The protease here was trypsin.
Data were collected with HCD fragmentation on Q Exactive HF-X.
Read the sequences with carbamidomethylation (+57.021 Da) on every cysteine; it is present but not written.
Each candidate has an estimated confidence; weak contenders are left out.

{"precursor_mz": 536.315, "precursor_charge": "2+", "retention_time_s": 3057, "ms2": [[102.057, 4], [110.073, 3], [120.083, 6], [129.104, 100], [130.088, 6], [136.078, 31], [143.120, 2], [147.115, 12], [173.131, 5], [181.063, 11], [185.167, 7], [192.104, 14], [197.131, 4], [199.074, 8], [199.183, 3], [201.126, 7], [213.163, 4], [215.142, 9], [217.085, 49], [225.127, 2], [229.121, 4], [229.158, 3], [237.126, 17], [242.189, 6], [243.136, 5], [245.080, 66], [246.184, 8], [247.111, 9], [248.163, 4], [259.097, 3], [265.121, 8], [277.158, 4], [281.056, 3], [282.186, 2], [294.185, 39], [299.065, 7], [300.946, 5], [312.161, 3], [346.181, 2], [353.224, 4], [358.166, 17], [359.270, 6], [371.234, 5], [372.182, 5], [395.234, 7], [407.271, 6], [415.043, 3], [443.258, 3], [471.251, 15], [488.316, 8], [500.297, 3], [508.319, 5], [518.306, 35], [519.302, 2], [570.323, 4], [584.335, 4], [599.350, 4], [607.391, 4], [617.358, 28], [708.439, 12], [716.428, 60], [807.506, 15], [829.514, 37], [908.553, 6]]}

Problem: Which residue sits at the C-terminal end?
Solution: The residue is lysine (K).

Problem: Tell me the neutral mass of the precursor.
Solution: Using (m/z − 1.00728) × 2, the mass is 1070.615 Da.

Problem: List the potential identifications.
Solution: YTVTVIFTK - very strong, 99%

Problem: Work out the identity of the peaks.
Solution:
129.104  y1-18
136.078  immonium Y
237.126  a2
807.506  y7
708.439  y6
147.115  y1
247.111  b2-18
265.121  b2
395.234  y3
908.553  y8
120.083  immonium F
130.088  y1-17
508.319  y4
248.163  y2
607.391  y5
346.181  b3-18
Apparently also in the isolation window: DEIVEELVK (2+, m/z 537.30): b2 245.080, y2 246.184, b3 358.166, y3 359.270, y4 488.316, y5 617.358, y6 716.428, y7 829.514